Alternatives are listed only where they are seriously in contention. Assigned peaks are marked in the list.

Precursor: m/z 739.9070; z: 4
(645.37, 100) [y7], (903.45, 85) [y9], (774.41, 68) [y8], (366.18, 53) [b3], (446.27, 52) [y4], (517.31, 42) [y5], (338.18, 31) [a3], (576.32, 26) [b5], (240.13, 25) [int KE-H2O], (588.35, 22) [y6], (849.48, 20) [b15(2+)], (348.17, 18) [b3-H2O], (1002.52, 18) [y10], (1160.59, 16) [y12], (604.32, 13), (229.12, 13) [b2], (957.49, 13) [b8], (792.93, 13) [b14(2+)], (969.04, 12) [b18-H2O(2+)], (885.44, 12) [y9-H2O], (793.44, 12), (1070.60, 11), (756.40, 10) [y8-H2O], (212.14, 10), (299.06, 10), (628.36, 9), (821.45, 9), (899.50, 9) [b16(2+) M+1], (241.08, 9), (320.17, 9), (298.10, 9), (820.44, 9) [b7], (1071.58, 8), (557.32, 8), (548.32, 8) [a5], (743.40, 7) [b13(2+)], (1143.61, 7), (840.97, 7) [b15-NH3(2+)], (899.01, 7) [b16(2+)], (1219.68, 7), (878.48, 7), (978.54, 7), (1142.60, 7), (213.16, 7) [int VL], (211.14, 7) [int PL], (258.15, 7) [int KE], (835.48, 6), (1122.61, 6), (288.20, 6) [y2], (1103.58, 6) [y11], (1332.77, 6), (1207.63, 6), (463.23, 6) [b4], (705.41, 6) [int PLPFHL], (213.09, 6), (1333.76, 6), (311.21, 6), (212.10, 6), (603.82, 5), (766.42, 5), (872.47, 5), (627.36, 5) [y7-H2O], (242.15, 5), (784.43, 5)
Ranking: {"(+27.99)-ISHPLPFHLKEGTVLVGTVEEGAAGTLR": "probable, 85%"}
Modifications: formylation on the N-terminus; Formula: C133H214N36O40; Explained intensity: 77%; Bond coverage: 19 of 27; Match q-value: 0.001; From protein: DUF481 domain-containing protein (NITMOv2_0200, A0A0K2G6T4); Position in protein: 73-100; Organism: Nitrospira moscoviensis; Precursor neutral mass: 2955.599 Da

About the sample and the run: Organism of origin: Nitrospira moscoviensis. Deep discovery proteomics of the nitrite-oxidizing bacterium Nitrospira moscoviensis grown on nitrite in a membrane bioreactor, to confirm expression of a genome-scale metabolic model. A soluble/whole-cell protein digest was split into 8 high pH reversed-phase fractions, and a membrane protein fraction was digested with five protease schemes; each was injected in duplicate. Digestion protease: trypsin. The data come from Q Exactive.